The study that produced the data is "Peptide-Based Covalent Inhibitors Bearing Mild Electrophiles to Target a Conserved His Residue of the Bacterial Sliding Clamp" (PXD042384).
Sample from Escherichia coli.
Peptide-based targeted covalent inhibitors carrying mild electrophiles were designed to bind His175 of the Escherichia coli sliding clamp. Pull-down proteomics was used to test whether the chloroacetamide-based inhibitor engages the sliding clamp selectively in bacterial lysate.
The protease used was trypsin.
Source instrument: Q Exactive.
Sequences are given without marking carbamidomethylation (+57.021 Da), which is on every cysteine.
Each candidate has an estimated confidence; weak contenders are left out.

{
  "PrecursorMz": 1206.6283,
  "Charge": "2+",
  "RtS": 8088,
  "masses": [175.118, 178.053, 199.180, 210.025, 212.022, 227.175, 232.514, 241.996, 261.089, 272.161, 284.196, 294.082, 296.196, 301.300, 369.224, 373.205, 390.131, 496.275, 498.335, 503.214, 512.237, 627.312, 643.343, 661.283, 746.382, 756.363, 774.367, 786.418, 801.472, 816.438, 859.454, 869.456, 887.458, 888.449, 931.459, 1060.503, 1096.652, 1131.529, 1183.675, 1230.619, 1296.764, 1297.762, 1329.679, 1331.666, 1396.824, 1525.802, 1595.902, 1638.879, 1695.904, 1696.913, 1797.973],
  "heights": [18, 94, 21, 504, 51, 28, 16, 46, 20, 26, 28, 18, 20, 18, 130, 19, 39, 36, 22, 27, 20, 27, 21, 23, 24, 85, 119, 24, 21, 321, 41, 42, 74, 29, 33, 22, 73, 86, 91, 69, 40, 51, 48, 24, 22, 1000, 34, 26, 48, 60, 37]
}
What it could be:
#1 LLMEETGIPVVVAEDPLTCVAR (prob. 99%)
Modified residues: only the fixed ones
Formula: C105H178N26O34S2
Error: -0.8 ppm
Bonds covered: 11 of 21
From protein: Cell shape-determining protein MreB (mreB, P0A9X4)
Position in protein: 306-327
Organism: Escherichia coli
Observed mass: 2411.242 Da
Residues the ladder does not order: M3-T6, P9-V10, P16-A21
Peak annotations:
- y(1), 175.118
- y(7), 816.438
- y(8), 931.459
- y(9), 1060.503
- y(10), 1131.529
- y(11), 1230.619
- y(12), 1329.679
- y(14), 1525.802
- y(15), 1638.879
- y(16), 1695.904
- b(2), 227.175
- b(7), 774.367
- b(8), 887.458
- b(7)-H2O, 756.363
- a(2), 199.180
- a(8), 859.454
- int. ME, 261.089
- int. TGI, 272.161
- int. PVV, 296.196
- int. MEE, 390.131
- int. LMEE, 503.214
- y(16) isotope, 1696.913